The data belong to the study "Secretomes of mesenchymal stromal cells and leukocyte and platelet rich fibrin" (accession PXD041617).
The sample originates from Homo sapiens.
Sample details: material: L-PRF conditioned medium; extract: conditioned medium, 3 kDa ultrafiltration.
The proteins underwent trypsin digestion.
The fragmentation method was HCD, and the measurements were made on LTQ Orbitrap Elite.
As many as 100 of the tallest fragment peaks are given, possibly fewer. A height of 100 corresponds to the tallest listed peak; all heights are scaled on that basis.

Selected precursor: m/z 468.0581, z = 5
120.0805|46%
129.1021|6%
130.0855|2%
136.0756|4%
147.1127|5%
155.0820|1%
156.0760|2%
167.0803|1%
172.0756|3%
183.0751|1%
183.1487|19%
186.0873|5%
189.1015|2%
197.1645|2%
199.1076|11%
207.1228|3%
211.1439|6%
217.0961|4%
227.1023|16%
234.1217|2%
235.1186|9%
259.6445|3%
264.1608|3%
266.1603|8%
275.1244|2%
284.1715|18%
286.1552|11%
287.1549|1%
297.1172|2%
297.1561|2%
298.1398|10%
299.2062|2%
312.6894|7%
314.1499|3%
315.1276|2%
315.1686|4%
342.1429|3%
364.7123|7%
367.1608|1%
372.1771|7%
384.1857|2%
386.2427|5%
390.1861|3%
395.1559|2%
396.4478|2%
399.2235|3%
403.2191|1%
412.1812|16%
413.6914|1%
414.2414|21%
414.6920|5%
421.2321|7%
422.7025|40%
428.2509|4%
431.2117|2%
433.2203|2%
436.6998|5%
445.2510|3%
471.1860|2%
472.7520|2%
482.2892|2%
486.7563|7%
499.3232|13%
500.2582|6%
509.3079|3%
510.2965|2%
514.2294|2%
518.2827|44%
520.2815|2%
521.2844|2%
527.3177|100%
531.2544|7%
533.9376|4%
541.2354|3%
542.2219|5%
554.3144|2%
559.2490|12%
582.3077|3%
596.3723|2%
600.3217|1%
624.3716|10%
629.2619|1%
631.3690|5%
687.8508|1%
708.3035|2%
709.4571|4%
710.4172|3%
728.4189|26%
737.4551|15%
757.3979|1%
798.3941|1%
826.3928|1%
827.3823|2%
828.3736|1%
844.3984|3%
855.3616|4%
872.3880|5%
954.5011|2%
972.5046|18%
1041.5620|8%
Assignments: {"y1 +K": 147.1127, "y2 +H": 284.1715, "y3 +H": 421.2321, "y4 +P": 518.2827, "y4(2+)": 259.6445, "y5 +L": 631.3690, "y6 +P": 728.4189, "y6(2+)": 364.7123, "y9 +PS[-18.0106]F": 1041.5620, "y9(2+)": 521.2844, "y14(3+)": 533.9376, "b3 +KGE": 315.1686, "b5 +VL": 527.3177, "b5(2+)": 264.1608, "b6 +P": 624.3716, "b6(2+)": 312.6894, "b7 +L": 737.4551, "y1-H2O": 129.1021, "y1-NH3": 130.0855, "y2-H2O": 266.1603, "y3-H2O": 403.2191, "b3-H2O": 297.1561, "b3-NH3": 298.1398, "b4-NH3(2+)": 199.1076, "b5-H2O": 509.3079, "b5-NH3": 510.2965, "a5": 499.3232, "a6": 596.3723, "a7": 709.4571, "int(PS[-18.0106])": 167.0803, "int(LP-CO)": 183.1487, "int(AN)": 186.0873, "int(S[-18.0106]F-CO)": 189.1015, "int(PH-CO)": 207.1228, "int(LP)": 211.1439, "int(S[-18.0106]F)": 217.0961, "int(PE)": 227.1023, "int(PH)": 235.1186, "int(HH)": 275.1244, "int(EAN-H2O)": 297.1172, "int(FPS[-18.0106])": 314.1499, "int(EAN)": 315.1276, "int(PHH)": 372.1771, "int(GEVL)": 399.2235, "int(PEAN)": 412.1812, "int(PEANF)": 559.2490, "immonium F": 120.0805}
Proposed peptide: KGEVLPLPEANFPS[-18.0106]FPLPHHK
Estimated probability: 85%
Also possible: other 15%
Modified residues: dehydration on S14
Formula: C112H166N28O27
Calculated monoisotopic mass: 2335.2477 Da
Precursor mass error: +2.7 ppm
Share of listed intensity explained: 69%
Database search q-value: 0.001
From protein: Histidine-rich glycoprotein (HRG, P04196)
Residues: 466-486
Taxon: Homo sapiens
Residues whose order the peaks leave open: K1-E3, V4-L5, P8-F12, P13-F15